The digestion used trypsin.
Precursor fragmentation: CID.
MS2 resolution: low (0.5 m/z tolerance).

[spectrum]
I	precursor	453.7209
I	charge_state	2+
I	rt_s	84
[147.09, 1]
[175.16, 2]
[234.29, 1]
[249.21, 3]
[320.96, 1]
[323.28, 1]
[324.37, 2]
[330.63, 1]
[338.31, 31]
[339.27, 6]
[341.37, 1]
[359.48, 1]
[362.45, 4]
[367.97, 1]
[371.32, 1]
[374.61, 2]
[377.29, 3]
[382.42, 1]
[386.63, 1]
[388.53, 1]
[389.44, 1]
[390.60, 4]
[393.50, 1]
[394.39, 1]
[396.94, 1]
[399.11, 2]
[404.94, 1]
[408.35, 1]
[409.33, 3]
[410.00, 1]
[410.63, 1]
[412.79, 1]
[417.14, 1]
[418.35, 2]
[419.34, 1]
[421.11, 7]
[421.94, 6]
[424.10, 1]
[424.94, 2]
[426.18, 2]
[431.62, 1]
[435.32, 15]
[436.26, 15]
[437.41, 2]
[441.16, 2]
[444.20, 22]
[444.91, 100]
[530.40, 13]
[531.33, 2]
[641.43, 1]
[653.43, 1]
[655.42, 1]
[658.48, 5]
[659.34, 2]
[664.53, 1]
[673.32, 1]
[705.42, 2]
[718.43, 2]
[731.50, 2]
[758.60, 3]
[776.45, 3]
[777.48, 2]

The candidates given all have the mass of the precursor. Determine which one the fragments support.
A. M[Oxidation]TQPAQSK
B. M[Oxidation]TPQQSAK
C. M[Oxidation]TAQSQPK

Choice A (M[Oxidation]TQPAQSK).

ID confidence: 99%
Interpreted peaks: y3 362.45, y5 530.40, y6 658.48, b2 249.21, b3 377.29, prec-H2O++ 444.91, y5 M+1 531.33, y6 M+1 659.34